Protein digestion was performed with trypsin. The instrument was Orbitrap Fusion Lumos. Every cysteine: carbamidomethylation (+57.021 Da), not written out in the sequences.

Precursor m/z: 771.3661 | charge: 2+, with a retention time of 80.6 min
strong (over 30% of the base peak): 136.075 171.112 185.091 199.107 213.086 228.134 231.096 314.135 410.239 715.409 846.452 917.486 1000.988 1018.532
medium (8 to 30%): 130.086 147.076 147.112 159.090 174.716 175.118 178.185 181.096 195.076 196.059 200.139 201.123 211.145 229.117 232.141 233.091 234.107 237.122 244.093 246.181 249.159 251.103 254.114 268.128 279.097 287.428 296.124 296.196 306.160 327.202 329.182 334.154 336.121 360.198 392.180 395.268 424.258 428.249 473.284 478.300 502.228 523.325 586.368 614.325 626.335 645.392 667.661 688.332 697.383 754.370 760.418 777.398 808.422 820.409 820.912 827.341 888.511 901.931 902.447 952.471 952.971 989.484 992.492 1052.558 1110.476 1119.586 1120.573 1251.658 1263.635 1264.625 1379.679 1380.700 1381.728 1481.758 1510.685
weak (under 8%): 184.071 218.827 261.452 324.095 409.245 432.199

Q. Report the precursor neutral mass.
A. A neutral mass of 1540.718 Da follows from (m/z − 1.00728) × 2.

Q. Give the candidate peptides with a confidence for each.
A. YDGSTTAMEILQGR
Confidence in the match: 0.99
Other contenders: none in contention

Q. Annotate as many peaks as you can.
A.
136.075  immonium Y
846.452  y7
917.486  y8
1018.532  y9
715.409  y6
1119.586  y10
279.097  b2
251.103  a2
473.284  y4
586.368  y5
232.141  y2
360.198  y3
175.118  y1
336.121  b3
1263.635  y12
Probable co-eluting peptide: DPTPTYSATEDTFKDTANLVK, 3+, precursor 772.04. Ions: y1 147.112, b2 213.086, y2 246.181, b3 314.135, y6 645.392, y7 760.418, y8 888.511, y11 1251.658, y12 1380.700